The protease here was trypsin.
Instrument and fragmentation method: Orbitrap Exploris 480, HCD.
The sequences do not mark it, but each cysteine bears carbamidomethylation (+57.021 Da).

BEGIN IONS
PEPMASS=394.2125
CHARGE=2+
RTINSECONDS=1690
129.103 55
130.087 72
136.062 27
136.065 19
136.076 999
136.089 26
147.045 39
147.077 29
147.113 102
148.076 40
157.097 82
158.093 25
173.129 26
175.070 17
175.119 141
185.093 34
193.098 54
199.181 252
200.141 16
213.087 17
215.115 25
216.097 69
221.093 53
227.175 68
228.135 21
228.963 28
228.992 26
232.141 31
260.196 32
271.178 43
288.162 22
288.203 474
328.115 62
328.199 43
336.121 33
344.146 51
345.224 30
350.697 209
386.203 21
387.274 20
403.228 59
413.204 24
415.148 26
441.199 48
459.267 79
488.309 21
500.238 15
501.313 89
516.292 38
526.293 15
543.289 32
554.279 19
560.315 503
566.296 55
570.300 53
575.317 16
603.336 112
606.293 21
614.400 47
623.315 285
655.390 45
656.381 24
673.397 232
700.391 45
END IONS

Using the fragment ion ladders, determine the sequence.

For precursor m/z 394.2125 and charge 2+: neutral mass 786.410 Da.

Beginning at water plus a proton (19.018), read the y ions from the C-terminus:
y1 147.113: +128.095 = K
y2 260.196: +113.083 = L/I
y4 488.309: +228.113 = a gap that fits D + L/I, or E + V, or M + P (order open)
y5 603.336: +115.027 = D
y6 700.391: +97.055 = P
Step from the final y ion to the whole peptide (MH+): 87.03 = S

The b series is read from the N-terminus and starts from a proton (1.007):
b2 185.093: +184.086 = a gap that fits P + S (order open)
b4 415.148: +230.055 = a mass that would fit D + D
(MH+ - H2O) less the final b ion: 354.26 = an unassigned stretch

From b 415.148, y 488.309 and the neutral mass: 115.03 = D
From b 415.148, y 260.196 and the neutral mass: 113.08 = L/I

Record: peptide SPDDLIK, matched; mass 786.412 Da, calculated. The masses do not tell L from I, so that choice is not read from the ladders.

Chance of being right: 0.99
What each peak is: y1-H2O 129.103; y1-NH3 130.087; y1 147.113; a2 157.097; b2 185.093; y2 260.196; y6++ 350.697; b4 415.148; y4 488.309; y5 603.336; y6 700.391